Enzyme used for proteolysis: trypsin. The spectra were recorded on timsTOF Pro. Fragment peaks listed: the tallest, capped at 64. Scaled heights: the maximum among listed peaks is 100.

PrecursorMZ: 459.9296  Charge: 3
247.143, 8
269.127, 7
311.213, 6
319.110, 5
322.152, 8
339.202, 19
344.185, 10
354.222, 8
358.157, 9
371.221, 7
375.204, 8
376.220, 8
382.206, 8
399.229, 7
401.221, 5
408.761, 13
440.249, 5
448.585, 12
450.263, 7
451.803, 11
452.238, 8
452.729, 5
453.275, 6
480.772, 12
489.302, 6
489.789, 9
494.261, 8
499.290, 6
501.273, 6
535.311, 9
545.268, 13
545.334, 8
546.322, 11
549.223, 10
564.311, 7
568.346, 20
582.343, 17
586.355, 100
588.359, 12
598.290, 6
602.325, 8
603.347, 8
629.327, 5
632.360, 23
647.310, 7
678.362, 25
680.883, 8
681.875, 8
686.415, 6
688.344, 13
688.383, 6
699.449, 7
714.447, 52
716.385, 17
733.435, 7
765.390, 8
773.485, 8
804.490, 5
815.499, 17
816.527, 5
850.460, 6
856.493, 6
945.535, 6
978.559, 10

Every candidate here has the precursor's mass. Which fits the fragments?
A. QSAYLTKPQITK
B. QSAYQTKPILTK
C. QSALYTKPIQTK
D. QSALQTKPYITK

Option C: QSALYTKPIQTK. Looking at matched b and y ions, we get 5 for A, 2 for B, 8 for C and 4 for D.

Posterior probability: 99%
Fragment assignments: 269.127 is b3-18, 339.202 is internal PIQ, 376.220 is y3, 382.206 is b4-18, 440.249 is internal PIQT, 480.772 is y8-18(2+), 489.302 is y4, 489.789 is y8(2+), 545.268 is b5-18, 546.322 is y9(2+), 568.346 is y5-18, 586.355 is y5, 647.310 is b6-17, 714.447 is y6, 815.499 is y7, 978.559 is y8